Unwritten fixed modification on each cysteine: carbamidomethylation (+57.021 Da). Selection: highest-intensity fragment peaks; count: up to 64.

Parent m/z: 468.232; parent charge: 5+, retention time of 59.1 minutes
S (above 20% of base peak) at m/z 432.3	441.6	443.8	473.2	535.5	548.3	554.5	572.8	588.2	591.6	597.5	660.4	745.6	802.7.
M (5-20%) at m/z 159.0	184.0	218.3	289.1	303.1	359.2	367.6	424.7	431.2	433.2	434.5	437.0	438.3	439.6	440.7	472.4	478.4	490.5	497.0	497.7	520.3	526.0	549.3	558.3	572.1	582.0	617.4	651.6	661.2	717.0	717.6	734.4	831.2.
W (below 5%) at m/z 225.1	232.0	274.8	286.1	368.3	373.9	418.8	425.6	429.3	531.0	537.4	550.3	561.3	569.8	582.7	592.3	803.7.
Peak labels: 159.0: imm W, 289.1: y(3), 367.6: y(6)++, 431.2: y(4)-H2O, 432.3: y(4)-NH3, 433.2: y(4)-NH3 isotope, 440.7: b(11)+++, 535.5: b(9)++ or b(14)+++, 548.3: y(5), 549.3: y(5) isotope, 561.3: b(5)-H2O, 597.5: b(15)+++, 651.6: b(11)-H2O++, 660.4: b(11)++, 717.0: b(12)++, 734.4: y(6), 745.6: b(13)++, 802.7: b(14)++
Peptide: RHGLDNYRGYSLGNWVCAAK
Match probability: 99%
Monoisotopic mass: 2336.1233 Da | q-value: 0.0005 | From protein: Lysozyme C (LYZ, P00698) | Protein positions: 32-51 | Organism: Gallus gallus | Residues whose order the peaks leave open: R1-S11, V16-C17, A18-K20

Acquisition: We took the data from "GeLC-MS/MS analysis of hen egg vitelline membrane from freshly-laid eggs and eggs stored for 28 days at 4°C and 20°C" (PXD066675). Sample species: Gallus gallus. Sample details: strain: Lohmann Tradition laying hens; material: egg vitelline membrane; time: 28 days storage; treatment: storage at 4 °C. Proteolytic enzyme: trypsin. Source instrument: LTQ Orbitrap Velos. Fragment m/z values are accurate only to about 0.5.